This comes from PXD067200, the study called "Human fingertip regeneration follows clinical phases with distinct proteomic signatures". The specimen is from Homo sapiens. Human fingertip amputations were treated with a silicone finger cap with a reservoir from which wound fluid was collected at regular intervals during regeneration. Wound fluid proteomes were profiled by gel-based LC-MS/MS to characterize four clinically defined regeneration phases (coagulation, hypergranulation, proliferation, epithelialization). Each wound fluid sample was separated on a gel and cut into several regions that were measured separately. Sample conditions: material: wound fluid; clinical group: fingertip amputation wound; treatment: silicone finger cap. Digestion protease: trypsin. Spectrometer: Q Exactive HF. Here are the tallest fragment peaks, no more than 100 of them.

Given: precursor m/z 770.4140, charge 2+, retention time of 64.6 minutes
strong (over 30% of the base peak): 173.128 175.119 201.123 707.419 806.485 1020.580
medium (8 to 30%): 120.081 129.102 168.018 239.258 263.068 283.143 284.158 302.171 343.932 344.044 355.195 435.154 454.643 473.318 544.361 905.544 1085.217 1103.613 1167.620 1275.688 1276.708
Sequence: TVTAM(+15.99)DVVYALK(+57.02)R (likely, 75%); else other (unlikely, 25%)
Neutral mass: 1538.813 Da
Marked peaks: 173.13 a2, 175.12 y1, 201.12 b2, 263.07 M(+15.99)D internal, 284.16 b3-H2O, 302.17 b3, 355.20 b4-H2O, 435.15 TAM(+15.99)D internal, 473.32 y3, 544.36 y4, 707.42 y5, 806.49 y6, 1020.58 y8, 1103.61 y9-CH4SO, 1167.62 y9